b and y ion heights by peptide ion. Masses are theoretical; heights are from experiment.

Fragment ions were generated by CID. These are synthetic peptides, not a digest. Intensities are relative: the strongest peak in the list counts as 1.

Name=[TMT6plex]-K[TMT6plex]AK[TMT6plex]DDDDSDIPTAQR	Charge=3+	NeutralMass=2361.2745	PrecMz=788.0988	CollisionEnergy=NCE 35
    508.365 (0.020) = b3++
    559.260 (0.010) = y10++
    565.879 (0.270) = b4++
    572.315 (0.090) = y5+
    587.428 (0.040) = b1+
    616.773 (0.010) = y11++
    623.392 (0.460) = b5++
    658.465 (0.020) = b2+
    680.906 (0.410) = b6++
    685.399 (0.610) = y6+
    738.419 (0.610) = b7++
    800.426 (0.020) = y7+
    839.449 (1.000) = b9++
    852.916 (0.010) = y13++
    887.458 (0.230) = y8+
    888.434 (0.130) = y14++
    895.991 (0.140) = b10++
    995.041 (0.010) = b12++
    1002.485 (0.140) = y9+
    1030.559 (0.020) = b13++
    1094.589 (0.140) = b14++
    1117.512 (0.120) = y10+
    1232.539 (0.090) = y11+
    1347.566 (0.010) = y12+
END

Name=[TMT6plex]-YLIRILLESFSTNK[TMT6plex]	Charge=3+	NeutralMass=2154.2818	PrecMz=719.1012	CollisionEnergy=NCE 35
    245.663 (0.081) = y2++
    376.276 (0.907) = y1+
    388.255 (0.070) = b4++
    393.234 (0.047) = b1+
    413.237 (0.023) = y5++
    444.797 (0.047) = b5++
    456.753 (0.047) = y6++
    490.319 (0.302) = y2+
    501.339 (0.070) = b6++
    506.318 (0.081) = b2+
    521.274 (0.070) = y7++
    557.881 (0.105) = b7++
    577.816 (0.058) = y8++
    591.366 (0.244) = y3+
    619.402 (0.128) = b3+
    622.402 (0.546) = b8++
    634.358 (1.000) = y9++
    665.918 (0.221) = b9++
    678.398 (0.337) = y4+
    690.900 (0.744) = y10++
    739.453 (0.116) = b10++
    768.951 (0.070) = y11++
    775.503 (0.035) = b4+
    782.969 (0.151) = b11++
    825.467 (0.221) = y5+
    833.492 (0.093) = b12++
    882.035 (0.116) = y13++
    888.587 (0.023) = b5+
    890.514 (0.186) = b13++
    912.499 (0.221) = y6+
    1001.671 (0.698) = b6+
    1041.541 (0.081) = y7+
    1114.755 (0.023) = b7+
    1154.625 (0.035) = y8+
    1243.798 (0.023) = b8+
    1267.710 (0.012) = y9+
    1330.830 (0.012) = b9+
    1477.898 (0.012) = b10+
END

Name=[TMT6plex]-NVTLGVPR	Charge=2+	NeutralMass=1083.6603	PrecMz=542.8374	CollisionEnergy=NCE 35
    175.119 (0.100) = y1+
    272.172 (0.220) = y2+
    344.213 (0.410) = b1+
    371.240 (0.040) = y3+
    428.262 (0.160) = y4+
    443.282 (0.290) = b2+
    544.329 (0.070) = b3+
    642.393 (0.440) = y6+
    657.413 (0.150) = b4+
    714.435 (0.770) = b5+
    741.462 (0.310) = y7+
    813.503 (1.000) = b6+
    910.556 (0.070) = b7+
END

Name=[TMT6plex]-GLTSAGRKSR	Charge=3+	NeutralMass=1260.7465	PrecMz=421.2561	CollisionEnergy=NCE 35
    131.579 (0.030) = y2++
    175.119 (0.360) = y1+
    273.677 (0.020) = y4++
    287.192 (0.020) = b1+
    302.188 (0.060) = y5++
    390.246 (0.030) = y3+
    400.276 (0.050) = b2+
    431.746 (0.760) = y8++
    488.288 (1.000) = y9++
    544.325 (0.580) = b9++
    546.347 (0.020) = y4+
    588.355 (0.190) = b4+
    659.393 (0.050) = b5+
    716.414 (0.020) = b6+
    862.485 (0.020) = y8+
    975.569 (0.040) = y9+
END

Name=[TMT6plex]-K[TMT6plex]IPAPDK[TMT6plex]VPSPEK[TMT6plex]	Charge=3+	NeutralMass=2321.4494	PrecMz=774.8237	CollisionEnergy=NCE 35
    294.218 (0.010) = b1++
    301.689 (0.020) = y3++
    345.205 (0.010) = y4++
    350.760 (0.020) = b2++
    376.276 (0.130) = y1+
    434.805 (0.030) = b4++
    505.318 (0.010) = y2+
    540.845 (0.110) = b6++
    587.428 (0.190) = b1+
    602.371 (0.260) = y3+
    621.895 (1.000) = y7++
    689.403 (0.060) = y4+
    700.512 (0.260) = b2+
    719.473 (0.650) = b7++
    727.935 (0.150) = y9++
    763.453 (0.010) = y10++
    786.456 (0.570) = y5+
    811.980 (0.260) = y11++
    817.534 (0.040) = b9++
    861.050 (0.080) = b10++
    868.602 (0.180) = b4+
    885.524 (0.050) = y6+
    974.098 (0.050) = b12++
    1080.682 (0.420) = b6+
    1242.782 (0.040) = y7+
    1454.862 (0.010) = y9+
    1537.008 (0.010) = b8+
END

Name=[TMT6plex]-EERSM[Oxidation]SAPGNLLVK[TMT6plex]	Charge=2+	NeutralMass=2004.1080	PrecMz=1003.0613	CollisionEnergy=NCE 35
    359.213 (0.091) = b1+
    376.276 (0.636) = y1+
    475.344 (0.364) = y2+
    488.255 (0.091) = b2+
    588.428 (0.273) = y3+
    637.871 (0.091) = y10++
    644.357 (0.091) = b3+
    701.512 (0.182) = y4+
    731.389 (0.091) = b4+
    759.437 (0.364) = y12++
    765.893 (0.273) = b12++
    815.555 (0.455) = y5+
    823.958 (1.000) = y13++
    872.577 (0.091) = y6+
    878.424 (0.091) = b5+
    965.456 (0.091) = b6+
    969.629 (0.818) = y7+
    1036.493 (0.273) = b7+
    1040.667 (0.182) = y8+
    1127.699 (0.091) = y9+
    1274.734 (0.182) = y10+
    1417.694 (0.091) = b11+
    1629.847 (0.273) = b13+
END